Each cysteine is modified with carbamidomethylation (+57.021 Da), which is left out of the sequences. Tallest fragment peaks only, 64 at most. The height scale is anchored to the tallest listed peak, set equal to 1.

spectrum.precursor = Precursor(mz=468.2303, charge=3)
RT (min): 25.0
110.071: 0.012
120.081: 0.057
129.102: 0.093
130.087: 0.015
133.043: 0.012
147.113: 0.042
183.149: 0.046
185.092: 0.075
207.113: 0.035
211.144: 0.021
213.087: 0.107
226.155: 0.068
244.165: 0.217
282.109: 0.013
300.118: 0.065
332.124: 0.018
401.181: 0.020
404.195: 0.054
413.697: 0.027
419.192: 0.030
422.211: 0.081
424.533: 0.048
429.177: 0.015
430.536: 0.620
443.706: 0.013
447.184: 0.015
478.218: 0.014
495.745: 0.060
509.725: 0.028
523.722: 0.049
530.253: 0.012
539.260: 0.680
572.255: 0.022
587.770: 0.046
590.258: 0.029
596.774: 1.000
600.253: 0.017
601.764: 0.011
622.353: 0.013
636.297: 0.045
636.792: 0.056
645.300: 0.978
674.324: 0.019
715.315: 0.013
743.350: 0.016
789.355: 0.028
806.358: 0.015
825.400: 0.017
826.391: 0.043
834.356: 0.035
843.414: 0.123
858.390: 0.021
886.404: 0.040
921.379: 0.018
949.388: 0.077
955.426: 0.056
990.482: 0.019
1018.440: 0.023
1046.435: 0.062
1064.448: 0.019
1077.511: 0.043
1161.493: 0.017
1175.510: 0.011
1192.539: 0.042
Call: LPDSFPRGECPK (almost certain)
Mods: only the fixed ones
Molecular formula: C61H95N17O19S
Calculated monoisotopic mass: 1401.6711 Da
Precursor error: -1.4 ppm
Intensity explained: 86%
Ions assigned:
596.77	y10++
645.30	y11++
539.26	y9++
430.54	y11+++
244.17	y2
843.41	y7
213.09	internal-PD
129.10	y1-H2O
422.21	y7++
185.09	internal-PD-CO
226.16	y2-H2O
300.12	internal-PDS
495.75	y8++
120.08	imm F
636.79	y11-NH3++
404.20	y3
587.77	y10-H2O++
183.15	a2
636.30	y11-H2O++
1077.51	y9
826.39	y7-NH3
1192.54	y10
147.11	y1
590.26	y5
413.70	y7-NH3++
572.26	y5-H2O
211.14	b2
990.48	y8
600.25	internal-PRGEC
825.40	y7-H2O
130.09	y1-NH3
447.18	internal-PDSF
282.11	internal-PDS-H2O
133.04	imm C(cam)
530.25	y9-H2O++
1175.51	y10-NH3

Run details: Experimental condition: run type: standard. Fragmentation was done with HCD. Origin: chemical peptide synthesis.